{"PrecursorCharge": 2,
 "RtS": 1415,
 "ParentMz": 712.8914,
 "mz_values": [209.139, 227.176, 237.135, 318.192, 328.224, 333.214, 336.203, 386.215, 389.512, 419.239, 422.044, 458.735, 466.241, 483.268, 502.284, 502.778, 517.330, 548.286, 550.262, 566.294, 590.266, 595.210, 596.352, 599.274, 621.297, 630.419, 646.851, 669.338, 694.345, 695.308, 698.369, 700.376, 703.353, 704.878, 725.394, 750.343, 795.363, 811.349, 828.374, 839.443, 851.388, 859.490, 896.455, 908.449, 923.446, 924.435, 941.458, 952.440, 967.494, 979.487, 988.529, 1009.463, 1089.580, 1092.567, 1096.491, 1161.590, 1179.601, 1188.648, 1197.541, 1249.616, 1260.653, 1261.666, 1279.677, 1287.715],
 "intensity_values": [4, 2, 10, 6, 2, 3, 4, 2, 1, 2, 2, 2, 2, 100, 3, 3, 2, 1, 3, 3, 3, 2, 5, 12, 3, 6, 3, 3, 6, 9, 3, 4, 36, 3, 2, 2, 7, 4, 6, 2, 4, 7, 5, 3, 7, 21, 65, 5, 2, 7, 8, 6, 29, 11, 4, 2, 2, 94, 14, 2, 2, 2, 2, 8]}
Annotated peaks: y3 +SVK (333.214), y5 +AI (517.330), y6 +L (630.419), y8 +ND (859.490), y9 +E (988.529), y10 +T (1089.580), y11 +V (1188.648), y12 +V (1287.715), b2 +HV (237.135), b3 +V (336.203), b5 +TE (566.294), b7 +ND (795.363), b8 +L (908.449), b9 +A (979.487), b10 +I (1092.567), b11 +S (1179.601), b3-18 (318.192), b4-18 (419.239), b5-18 (548.286), b11-18 (1161.590), b12-18 (1260.653), a2 (209.139), b12-18 isotope (1261.666)
Peptide candidates:
1. HVVTENDLAISVK [secure, 99%]
Mods: none | Formula: C62H105N17O21 | Monoisotopic mass: 1423.7671 Da | Error: +0.8 ppm | Bond coverage: 10 of 12 | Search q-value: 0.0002 | Observed mass: 1423.768 Da | Termini: one end was not made by the enzyme

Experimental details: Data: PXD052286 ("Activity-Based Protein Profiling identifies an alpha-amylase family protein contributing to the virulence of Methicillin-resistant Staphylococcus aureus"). Sample from Staphylococcus aureus. Proteolytic enzyme: trypsin. Spectra were recorded on LTQ Orbitrap using CID fragmentation.